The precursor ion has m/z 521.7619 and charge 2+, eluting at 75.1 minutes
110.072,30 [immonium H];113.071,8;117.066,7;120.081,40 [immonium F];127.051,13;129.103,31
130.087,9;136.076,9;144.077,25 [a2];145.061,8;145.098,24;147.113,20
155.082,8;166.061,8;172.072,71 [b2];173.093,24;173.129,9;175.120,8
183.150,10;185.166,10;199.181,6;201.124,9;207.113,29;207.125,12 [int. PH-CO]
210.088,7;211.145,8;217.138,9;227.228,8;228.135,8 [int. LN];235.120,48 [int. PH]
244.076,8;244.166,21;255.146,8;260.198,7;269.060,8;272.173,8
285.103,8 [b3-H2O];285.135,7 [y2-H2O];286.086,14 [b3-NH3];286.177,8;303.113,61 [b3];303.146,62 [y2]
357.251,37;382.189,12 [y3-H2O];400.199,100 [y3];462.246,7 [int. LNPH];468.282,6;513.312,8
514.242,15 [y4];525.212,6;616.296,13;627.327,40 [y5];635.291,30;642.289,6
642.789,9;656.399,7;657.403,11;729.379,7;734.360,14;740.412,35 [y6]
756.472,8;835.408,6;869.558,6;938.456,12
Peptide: NGMILNPHF
Match confidence: 99%
Modified residues: none
Mass error: +2.6 ppm
Intensity explained: 53%
Backbone bonds with an ion: 6 of 8
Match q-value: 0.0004
Precursor neutral mass: 1041.509 Da
Termini: one end was not made by the enzyme
Order taken from the database: N1-G2, H8-F9

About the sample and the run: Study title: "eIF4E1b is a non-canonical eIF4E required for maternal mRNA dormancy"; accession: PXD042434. In terms of species, the sample is from Danio rerio. Proteolysis: trypsin. Precursor fragmentation: HCD.